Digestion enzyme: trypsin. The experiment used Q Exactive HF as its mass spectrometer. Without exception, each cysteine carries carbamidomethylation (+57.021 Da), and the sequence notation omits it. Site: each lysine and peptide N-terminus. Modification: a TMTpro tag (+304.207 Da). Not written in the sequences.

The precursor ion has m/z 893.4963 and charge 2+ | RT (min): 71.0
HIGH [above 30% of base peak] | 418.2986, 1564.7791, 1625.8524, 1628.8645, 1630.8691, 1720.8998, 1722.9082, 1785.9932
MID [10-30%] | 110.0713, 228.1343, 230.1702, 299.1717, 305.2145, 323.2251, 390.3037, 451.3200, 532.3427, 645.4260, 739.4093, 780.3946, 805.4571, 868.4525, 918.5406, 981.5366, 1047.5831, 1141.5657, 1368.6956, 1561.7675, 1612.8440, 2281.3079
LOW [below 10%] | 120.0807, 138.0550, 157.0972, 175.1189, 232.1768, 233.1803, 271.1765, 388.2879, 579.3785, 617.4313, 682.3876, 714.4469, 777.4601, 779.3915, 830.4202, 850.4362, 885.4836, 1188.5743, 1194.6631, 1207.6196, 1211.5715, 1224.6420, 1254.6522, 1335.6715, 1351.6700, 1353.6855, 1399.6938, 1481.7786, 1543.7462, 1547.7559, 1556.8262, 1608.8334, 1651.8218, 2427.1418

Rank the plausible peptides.
INLCLECQK (very strong)

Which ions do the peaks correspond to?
{"p": 1785.99, "b1": 418.30, "y1": 451.32, "y3": 739.41, "intact tag": 305.21, "y8": 1368.70, "b6": 1047.58, "b4": 805.46, "b2": 532.34, "y6": 1141.57, "y4": 868.45, "a1": 390.30, "b3": 645.43, "b5": 918.54, "y5": 981.54, "y7": 1254.65, "y2": 579.38, "b7": 1207.62, "b8": 1335.67, "a3": 617.43, "a4": 777.46, "y4-H2O": 850.44, "y8-NH3": 1351.67}

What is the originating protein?
Zinc finger FYVE domain-containing protein 1 (Zfyve1, D4A3T4), residues 97 to 105.

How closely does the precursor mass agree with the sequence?
From the calculated m/z, 893.4960, an error of +0.4 ppm follows.

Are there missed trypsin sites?
No.